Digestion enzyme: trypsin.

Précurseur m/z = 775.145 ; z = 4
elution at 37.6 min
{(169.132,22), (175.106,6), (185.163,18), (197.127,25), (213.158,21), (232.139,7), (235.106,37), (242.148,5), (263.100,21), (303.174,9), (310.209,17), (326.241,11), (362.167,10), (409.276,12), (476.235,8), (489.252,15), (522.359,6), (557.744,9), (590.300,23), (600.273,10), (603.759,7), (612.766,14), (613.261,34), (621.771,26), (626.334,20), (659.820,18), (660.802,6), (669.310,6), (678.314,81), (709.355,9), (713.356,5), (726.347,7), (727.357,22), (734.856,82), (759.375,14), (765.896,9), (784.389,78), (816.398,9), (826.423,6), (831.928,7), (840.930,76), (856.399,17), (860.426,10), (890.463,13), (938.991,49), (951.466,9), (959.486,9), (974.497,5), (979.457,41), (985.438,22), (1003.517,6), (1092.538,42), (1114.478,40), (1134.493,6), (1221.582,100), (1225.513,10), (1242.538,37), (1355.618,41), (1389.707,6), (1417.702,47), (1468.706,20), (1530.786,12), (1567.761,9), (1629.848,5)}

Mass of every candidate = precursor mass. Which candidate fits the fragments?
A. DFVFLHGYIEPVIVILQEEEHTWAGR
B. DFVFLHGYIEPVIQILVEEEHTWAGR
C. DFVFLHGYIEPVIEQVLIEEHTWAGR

Final answer: A, DFVFLHGYIEPVIVILQEEEHTWAGR. b and y ions matched: 35 for A, 28 for B and 26 for C.

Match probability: 90%
Fragment matches: 232.139 y2; 303.174 y3; 489.252 y4; 590.300 y5; 727.357 y6; 856.399 y7; 985.438 y8; 1114.478 y9; 557.744 y9++; 1242.538 y10; 621.771 y10++; 1355.618 y11; 678.314 y11++; 1468.706 y12; 734.856 y12++; 1567.761 y13; 784.389 y13++; 840.930 y14++; 890.463 y15++; 938.991 y16++; 626.334 y16+++; 1003.517 y17++; 263.100 b2; 362.167 b3; 759.375 b6; 816.398 b7; 979.457 b8; 1092.538 b9; 1221.582 b10; 659.820 b11++; 1417.702 b12; 709.355 b12++; 1530.786 b13; 765.896 b13++; 1629.848 b14; 1225.513 y10-NH3; 612.766 y10-H2O++; 613.261 y10-NH3++; 669.310 y11-H2O++; 726.347 y12-NH3++; 831.928 y14-H2O++; 235.106 a2; 951.466 a8; 1389.707 a12; 169.132 PV-CO internal; 185.163 VI-CO internal; 197.127 PV internal; 213.158 VI internal; 242.148 LQ internal; 310.209 PVI internal; 326.241 IVI internal; 409.276 PVIV internal; 522.359 PVIVI internal